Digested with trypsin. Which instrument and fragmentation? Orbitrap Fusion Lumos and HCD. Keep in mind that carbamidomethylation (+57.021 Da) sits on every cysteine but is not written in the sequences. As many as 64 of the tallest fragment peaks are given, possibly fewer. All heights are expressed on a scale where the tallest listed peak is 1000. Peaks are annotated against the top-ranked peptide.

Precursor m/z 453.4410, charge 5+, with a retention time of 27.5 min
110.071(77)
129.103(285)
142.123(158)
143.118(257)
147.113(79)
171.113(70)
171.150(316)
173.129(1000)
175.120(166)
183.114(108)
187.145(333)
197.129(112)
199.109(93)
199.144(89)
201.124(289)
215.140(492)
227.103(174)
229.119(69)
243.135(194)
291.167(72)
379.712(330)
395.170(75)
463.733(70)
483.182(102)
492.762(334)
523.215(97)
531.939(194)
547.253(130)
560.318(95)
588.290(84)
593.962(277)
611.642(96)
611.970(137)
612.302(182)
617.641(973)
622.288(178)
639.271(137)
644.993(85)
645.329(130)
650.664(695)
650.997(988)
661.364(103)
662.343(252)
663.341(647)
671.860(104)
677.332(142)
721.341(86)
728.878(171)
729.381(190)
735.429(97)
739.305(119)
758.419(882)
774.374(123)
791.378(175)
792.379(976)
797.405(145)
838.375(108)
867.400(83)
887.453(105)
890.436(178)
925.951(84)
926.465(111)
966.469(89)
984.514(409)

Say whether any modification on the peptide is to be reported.
No reportable modification.

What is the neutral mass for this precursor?
The expression (m/z − 1.00728) × 5 evaluates to 2262.169 Da.

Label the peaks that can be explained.
175.120  y1
560.318  y4
661.364  y5
758.419  y6
379.712  y6²⁺
887.453  y7
984.514  y8
492.762  y8²⁺
671.860  y11²⁺
728.878  y12²⁺
797.405  y13²⁺
531.939  y13³⁺
890.436  y15²⁺
593.962  y15³⁺
925.951  y16²⁺
617.641  y16³⁺
650.664  y17³⁺
215.140  b2
611.642  b17³⁺
663.341  y11-NH3²⁺
197.129  b2-H2O
187.145  a2
143.118  int(VA-CO)
171.113  int(VA)
171.150  int(VV-CO)
173.129  int(TV-CO)
183.114  int(TV-H2O)
199.109  int(PT)
199.144  int(VV)
201.124  int(TV)
227.103  int(PE)
395.170  int(AGEH)
110.071  imm. H
650.997  y17³⁺ 13C
729.381  y12²⁺ 13C

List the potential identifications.
ITVVAGEHNTEKPEPTEQKR
Assignment confidence: 0.99

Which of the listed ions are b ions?
b2 and b17.

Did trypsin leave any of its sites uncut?
1, on the C-terminal side of K19.